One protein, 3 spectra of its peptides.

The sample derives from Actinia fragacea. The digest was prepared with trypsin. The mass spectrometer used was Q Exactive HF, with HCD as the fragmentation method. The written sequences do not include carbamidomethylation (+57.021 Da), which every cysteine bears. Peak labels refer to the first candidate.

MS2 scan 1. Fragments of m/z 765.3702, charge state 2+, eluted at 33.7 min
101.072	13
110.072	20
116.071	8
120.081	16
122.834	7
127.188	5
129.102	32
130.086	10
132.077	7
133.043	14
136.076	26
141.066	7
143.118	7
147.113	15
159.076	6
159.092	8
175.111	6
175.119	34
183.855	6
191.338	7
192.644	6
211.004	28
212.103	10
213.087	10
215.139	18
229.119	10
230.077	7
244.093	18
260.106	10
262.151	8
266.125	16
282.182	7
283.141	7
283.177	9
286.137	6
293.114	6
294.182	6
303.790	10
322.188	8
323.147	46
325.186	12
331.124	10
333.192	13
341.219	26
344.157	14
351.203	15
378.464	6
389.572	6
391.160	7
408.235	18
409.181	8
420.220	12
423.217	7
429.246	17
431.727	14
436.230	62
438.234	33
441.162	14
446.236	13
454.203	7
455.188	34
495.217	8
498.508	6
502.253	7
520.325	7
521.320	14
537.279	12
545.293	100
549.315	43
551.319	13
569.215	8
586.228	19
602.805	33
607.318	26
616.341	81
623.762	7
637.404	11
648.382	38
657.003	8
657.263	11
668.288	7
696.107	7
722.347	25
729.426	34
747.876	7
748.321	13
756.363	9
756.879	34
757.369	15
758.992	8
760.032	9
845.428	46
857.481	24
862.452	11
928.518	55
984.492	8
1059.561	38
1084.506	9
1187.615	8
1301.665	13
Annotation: 175.12 [y1 +R], 262.15 [y2 +S], 420.22 [y4 +GT], 616.34 [y6 +PV], 729.43 [y7 +L], 857.48 [y8 +Q], 429.25 [y8 2+], 928.52 [y9 +A], 213.09 [b2 +[-17.0265]-QT], 455.19 [b4 +NQ], 756.36 [parent-H2O 2+], 101.07 [immonium Q]
What it could be:
1. [-17.0265]-QTNQM[+15.9949]AQLPVGTSR (strong)

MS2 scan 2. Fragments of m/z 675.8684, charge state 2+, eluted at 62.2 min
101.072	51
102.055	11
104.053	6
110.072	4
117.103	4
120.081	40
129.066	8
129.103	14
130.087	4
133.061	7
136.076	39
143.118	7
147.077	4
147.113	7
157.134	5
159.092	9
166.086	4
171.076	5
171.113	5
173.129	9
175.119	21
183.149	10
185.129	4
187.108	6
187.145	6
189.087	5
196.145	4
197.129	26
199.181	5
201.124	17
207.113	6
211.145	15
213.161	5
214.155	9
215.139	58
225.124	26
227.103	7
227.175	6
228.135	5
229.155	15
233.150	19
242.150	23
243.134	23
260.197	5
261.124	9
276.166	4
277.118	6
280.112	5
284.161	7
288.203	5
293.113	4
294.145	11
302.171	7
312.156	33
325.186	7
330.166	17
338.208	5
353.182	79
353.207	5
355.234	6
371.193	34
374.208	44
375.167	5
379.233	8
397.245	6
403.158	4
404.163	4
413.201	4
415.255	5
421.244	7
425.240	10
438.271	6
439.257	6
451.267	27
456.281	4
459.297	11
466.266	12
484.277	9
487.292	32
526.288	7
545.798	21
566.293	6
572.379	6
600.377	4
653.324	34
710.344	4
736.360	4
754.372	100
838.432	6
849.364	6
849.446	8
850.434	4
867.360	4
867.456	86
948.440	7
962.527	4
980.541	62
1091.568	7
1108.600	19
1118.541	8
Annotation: 175.12 [y1 +R], 288.20 [y2 +L], 451.27 [y3 +Y], 566.29 [y4 +D], 653.32 [y5 +S], 754.37 [y6 +T], 867.46 [y7 +L], 980.54 [y8 +L], 1108.60 [y9 +Q], 243.13 [b2 +EL], 371.19 [b3 +Q], 484.28 [b4 +L], 736.36 [y6-H2O], 849.45 [y7-H2O], 850.43 [y7-NH3], 962.53 [y8-H2O], 1091.57 [y9-NH3], 545.80 [y9-H2O 2+], 225.12 [b2-H2O], 353.18 [b3-H2O], 466.27 [b4-H2O], 102.06 [a1], 215.14 [a2], 456.28 [a4], 171.08 [int(TS-H2O)], 189.09 [int(TS)], 199.18 [int(LL-CO)], 214.16 [int(LQ-CO)], 227.18 [int(LL)], 242.15 [int(LQ)], 284.16 [int(LTS-H2O)], 302.17 [int(LTS)], 355.23 [int(LQL)], 415.26 [int(LLTS)], 101.07 [immonium Q], 136.08 [immonium Y]
What it could be:
1. ELQLLTSDYLR (very strong)

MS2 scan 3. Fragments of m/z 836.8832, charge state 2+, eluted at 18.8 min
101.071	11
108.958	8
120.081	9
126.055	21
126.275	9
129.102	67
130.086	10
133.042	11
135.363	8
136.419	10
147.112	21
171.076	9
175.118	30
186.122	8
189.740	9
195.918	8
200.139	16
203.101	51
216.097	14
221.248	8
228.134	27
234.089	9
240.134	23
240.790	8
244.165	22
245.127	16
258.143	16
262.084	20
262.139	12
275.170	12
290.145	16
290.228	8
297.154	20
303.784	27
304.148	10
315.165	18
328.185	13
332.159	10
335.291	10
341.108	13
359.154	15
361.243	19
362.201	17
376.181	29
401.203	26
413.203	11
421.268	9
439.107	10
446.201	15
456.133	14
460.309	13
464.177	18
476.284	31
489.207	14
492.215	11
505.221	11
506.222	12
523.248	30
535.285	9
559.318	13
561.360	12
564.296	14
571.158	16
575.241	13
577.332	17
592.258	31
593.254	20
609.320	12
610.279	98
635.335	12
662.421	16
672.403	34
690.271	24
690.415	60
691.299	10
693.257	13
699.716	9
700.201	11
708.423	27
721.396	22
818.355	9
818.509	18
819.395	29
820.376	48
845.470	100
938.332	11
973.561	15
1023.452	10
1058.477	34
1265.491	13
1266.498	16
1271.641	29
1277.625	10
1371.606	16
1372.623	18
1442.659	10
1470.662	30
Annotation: 147.11 [y1 +K], 275.17 [y2 +Q], 362.20 [y3 +S], 564.30 [y5 +TT], 635.34 [y6 +A], 845.47 [y8 +PL], 973.56 [y9 +K], 609.32 [y11 2+ +DE], 341.11 [b3 +[-17.0265]-QDN], 456.13 [b4 +D], 571.16 [b5 +D], 700.20 [b6 +E], 129.10 [y1-H2O], 130.09 [y1-NH3], 258.14 [y2-NH3], 439.11 [b4-NH3], 101.07 [immonium Q]
What it could be:
1. [-17.0265]-QDNDDEKPLATTSQK (very strong)

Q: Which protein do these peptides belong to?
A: Pericentriolar material 1 protein-like isoform X1 (LOC116292407, A0A6P8HI87, Actinia tenebrosa).